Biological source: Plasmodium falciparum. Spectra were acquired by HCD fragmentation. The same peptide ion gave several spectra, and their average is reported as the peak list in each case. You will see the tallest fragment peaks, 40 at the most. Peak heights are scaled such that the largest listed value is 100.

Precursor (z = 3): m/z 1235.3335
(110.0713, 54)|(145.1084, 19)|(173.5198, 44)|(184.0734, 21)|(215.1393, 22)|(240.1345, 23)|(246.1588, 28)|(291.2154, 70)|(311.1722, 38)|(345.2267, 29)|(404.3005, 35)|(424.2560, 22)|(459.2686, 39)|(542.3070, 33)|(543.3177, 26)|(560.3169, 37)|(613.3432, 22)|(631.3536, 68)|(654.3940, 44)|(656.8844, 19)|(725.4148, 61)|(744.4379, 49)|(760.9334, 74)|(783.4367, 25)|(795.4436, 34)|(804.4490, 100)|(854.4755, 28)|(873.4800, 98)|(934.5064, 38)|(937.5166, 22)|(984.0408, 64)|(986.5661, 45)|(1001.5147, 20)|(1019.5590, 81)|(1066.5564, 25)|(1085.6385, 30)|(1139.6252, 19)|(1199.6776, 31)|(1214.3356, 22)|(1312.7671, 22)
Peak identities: y1 (291.2154); y2 (404.3005); y4 (654.3940); y5 (783.4367); y6 (854.4755); y7 (1001.5147); b1 (246.1588); b2 (345.2267); b3 (459.2686); b4 (560.3169); b5 (631.3536); b6 (744.4379); b7 (873.4800); b8 (986.5661); b9 (1085.6385); b10 (1199.6776); b11 (1312.7671); b12^2+ (725.4148); b13^2+ (760.9334); b14^2+ (804.4490); b16^2+ (934.5064); b17^2+ (984.0408); b18^2+ (1019.5590); y7-CH4SO (937.5166); y8-CH4SO (1066.5564); b4-H2O (542.3070); b5-H2O (613.3432); b14-H2O^2+ (795.4436); internal APA (240.1345); internal APAA (311.1722); internal PAAAI (424.2560); immonium H (110.0713); tag ion (145.1084)
Suggested sequence: (+144.10)-TVNTALEIVNLHASPYVAPAAAIIEM(+15.99)AESYLK(+144.10)
Posterior probability: 99%
Modifications: an iTRAQ 4-plex tag on the N-terminus, oxidation on M26 and an iTRAQ 4-plex tag on K32; Calculated monoisotopic mass: 3702.9786 Da; Explained intensity: 89%